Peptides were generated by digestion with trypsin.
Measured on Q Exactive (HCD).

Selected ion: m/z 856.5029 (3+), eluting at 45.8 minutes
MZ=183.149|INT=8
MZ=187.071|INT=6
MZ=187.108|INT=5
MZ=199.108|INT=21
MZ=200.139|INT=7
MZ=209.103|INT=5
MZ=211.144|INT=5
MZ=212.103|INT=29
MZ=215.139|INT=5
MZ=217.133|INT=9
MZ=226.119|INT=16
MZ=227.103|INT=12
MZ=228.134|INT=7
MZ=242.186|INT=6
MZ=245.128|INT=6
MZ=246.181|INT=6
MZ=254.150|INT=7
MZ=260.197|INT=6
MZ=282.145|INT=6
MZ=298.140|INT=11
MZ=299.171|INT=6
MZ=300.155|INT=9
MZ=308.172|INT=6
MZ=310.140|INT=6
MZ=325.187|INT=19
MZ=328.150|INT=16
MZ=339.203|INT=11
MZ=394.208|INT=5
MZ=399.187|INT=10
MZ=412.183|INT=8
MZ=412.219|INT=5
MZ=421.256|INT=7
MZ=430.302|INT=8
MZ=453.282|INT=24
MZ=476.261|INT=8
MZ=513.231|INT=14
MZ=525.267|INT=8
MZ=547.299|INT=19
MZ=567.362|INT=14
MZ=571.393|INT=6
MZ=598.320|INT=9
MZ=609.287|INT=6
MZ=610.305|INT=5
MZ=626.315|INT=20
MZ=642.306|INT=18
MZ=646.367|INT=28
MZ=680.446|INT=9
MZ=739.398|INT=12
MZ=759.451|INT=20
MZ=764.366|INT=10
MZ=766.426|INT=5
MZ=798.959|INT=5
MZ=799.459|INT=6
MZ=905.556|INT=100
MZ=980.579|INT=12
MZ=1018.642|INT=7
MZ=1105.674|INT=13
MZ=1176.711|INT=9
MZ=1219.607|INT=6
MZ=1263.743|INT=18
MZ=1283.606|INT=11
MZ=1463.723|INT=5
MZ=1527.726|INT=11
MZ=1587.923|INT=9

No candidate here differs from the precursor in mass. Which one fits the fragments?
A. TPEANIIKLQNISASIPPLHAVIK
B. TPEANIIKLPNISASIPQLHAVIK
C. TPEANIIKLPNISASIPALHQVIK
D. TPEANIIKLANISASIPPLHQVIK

B

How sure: very high
Peak assignments: {"183.149": "internal LP-CO", "199.108": "b2", "200.139": "internal NI-CO", "209.103": "internal HA", "211.144": "internal LP", "212.103": "internal PN", "226.119": "internal PQ", "227.103": "internal PE", "228.134": "internal NI", "242.186": "y2-H2O", "260.197": "y2", "298.140": "internal PEA", "299.171": "internal ANI", "300.155": "a3", "308.172": "internal HAV", "310.140": "b3-H2O", "325.187": "internal LPN", "328.150": "b3", "339.203": "internal IPQ", "399.187": "b4", "412.183": "internal PEAN", "412.219": "internal PNIS", "421.256": "internal LHAV", "430.302": "y4", "453.282": "y8(2+)", "476.261": "internal PQLH", "513.231": "b5", "525.267": "internal PEANI", "547.299": "internal PQLHA", "567.362": "y5", "598.320": "a6", "609.287": "b6-NH3", "626.315": "b6", "646.367": "internal PQLHAV", "680.446": "y6", "739.398": "b7", "766.426": "b15-H2O(2+)", "905.556": "y8", "980.579": "b9", "1018.642": "y9", "1105.674": "y10", "1176.711": "y11", "1263.743": "y12", "1587.923": "y15"}